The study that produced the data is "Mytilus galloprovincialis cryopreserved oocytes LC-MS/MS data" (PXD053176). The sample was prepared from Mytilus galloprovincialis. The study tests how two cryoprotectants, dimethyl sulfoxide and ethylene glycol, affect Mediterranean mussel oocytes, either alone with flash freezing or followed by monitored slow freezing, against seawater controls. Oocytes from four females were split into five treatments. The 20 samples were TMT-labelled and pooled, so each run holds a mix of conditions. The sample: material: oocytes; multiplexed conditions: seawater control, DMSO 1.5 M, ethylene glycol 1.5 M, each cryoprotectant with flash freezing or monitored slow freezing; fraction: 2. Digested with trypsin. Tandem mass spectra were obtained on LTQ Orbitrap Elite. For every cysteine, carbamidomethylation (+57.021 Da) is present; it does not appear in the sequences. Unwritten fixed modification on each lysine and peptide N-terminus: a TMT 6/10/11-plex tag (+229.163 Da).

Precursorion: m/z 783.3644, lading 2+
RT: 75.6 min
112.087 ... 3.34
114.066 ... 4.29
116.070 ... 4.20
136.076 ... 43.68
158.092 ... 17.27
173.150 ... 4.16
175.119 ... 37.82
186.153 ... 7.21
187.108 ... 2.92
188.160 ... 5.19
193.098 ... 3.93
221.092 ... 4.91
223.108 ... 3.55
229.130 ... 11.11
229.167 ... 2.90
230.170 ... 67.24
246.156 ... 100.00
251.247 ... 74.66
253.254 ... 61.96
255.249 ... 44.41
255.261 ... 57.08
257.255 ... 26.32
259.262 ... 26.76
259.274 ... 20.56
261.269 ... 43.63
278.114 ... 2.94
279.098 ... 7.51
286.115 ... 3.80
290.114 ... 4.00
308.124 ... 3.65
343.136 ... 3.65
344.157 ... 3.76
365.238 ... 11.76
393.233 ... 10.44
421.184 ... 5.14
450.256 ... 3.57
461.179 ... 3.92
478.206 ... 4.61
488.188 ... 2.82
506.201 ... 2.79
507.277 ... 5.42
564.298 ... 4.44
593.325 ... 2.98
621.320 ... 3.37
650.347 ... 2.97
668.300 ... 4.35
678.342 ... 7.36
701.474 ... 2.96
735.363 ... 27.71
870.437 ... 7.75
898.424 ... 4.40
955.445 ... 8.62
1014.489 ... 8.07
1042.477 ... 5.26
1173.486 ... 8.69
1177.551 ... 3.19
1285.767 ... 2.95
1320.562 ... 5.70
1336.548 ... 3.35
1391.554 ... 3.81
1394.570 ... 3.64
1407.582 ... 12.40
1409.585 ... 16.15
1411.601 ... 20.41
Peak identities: 112.087 imm. R-NH3, 136.076 imm. Y, 158.092 y(1)-NH3, 175.119 y(1), 229.130 y(2)-NH3, 230.170 tag ion, 246.156 y(2), 278.114 GGY internal, 290.114 YGS-H2O internal, 308.124 YGS internal, 344.157 y(3)-NH3, 365.238 a(1), 393.233 b(1), 450.256 b(2), 507.277 b(3), 564.298 b(4), 593.325 a(5), 621.320 b(5), 650.347 a(6), 668.300 y(6), 678.342 b(6), 735.363 b(7), 898.424 b(8), 955.445 b(9), 1014.489 a(10), 1042.477 b(10), 1173.486 y(13), 1320.562 b(12)
Best match: YGGGGGGYGSYDAR, probability 99%
Chemical formula: C65[13C]4H97N18[15N]O23
Calculated monoisotopic mass: 1564.7109 Da
Explained intensity: 45%
Bonds covered: 12 of 13
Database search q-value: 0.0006
Protein match: RNA-binding protein 4 (MGAL_10B084481, A0A8B6FIE8)
Neutral mass: 1564.714 Da
Residues the ladder does not order: Y11-D12